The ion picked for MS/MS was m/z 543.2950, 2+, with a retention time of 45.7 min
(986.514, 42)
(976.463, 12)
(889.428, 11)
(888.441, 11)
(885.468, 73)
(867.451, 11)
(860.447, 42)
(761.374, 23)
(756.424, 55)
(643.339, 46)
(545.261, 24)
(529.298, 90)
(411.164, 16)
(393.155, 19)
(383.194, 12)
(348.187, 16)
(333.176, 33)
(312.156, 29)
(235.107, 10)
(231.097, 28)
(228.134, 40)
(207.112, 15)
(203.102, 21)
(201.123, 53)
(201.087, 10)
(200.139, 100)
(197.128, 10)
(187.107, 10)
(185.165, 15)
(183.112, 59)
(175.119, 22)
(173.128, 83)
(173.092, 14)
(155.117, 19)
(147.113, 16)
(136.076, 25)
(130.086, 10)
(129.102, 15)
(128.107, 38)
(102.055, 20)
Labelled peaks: 147.113 [y1 +K]; 333.176 [y3 +GE]; 529.298 [y5 +PV]; 643.339 [y6 +N]; 756.424 [y7 +L]; 885.468 [y8 +E]; 986.514 [y9 +T]; 201.123 [b2 +VT]; 129.102 [y1-H2O]; 130.086 [y1-NH3]; 867.451 [y8-H2O]; 183.112 [b2-H2O]; 312.156 [b3-H2O]; 173.128 [a2]; 197.128 [internal PV]; 200.139 [internal LN-CO]; 203.102 [internal TE-CO]; 228.134 [internal LN]; 231.097 [internal TE]; 383.194 [internal PVGE]; 102.055 [immonium E]
ID: VTELNPVGEK - 99%
Mods: none | Formula: C47H80N12O17 | Backbone bonds with an ion: 7 of 9 | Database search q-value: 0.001

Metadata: The proteins had been digested by trypsin. Instrument used: Q Exactive HF. Fragmentation used: HCD.